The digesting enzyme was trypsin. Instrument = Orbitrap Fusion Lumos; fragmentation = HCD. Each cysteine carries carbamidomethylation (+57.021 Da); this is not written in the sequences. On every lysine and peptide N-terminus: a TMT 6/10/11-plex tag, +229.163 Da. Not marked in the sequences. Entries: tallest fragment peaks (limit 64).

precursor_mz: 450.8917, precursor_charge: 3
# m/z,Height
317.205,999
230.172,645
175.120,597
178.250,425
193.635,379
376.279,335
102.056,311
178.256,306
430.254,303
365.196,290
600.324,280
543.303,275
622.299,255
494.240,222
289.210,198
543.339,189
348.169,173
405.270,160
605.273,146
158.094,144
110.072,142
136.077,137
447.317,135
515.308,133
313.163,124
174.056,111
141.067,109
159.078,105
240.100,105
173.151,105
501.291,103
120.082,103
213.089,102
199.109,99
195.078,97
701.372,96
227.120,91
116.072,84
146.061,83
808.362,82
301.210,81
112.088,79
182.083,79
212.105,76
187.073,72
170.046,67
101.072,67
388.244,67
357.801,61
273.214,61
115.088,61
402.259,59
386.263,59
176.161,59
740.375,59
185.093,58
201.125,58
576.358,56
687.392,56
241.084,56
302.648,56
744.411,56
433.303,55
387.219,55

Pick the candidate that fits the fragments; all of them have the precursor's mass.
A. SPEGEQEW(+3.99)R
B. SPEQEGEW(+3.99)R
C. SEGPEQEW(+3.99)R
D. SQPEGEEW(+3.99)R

Option A. Counting the matched b and y ions gives 8 for A, 6 for B, 6 for C and 4 for D.

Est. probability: 90%
Identified fragments: [(101.07, "Q immonium"), (102.06, "E immonium"), (112.09, "R-NH3 immonium"), (158.09, "y1-NH3"), (175.12, "y1"), (230.17, "intact tag"), (289.21, "a1"), (302.65, "y4-H2O++"), (317.21, "b1"), (348.17, "y2-NH3"), (365.20, "y2"), (386.26, "a2"), (494.24, "y3"), (515.31, "a3"), (543.30, "b3"), (600.32, "b4"), (605.27, "y4-NH3"), (622.30, "y4"), (808.36, "y6")]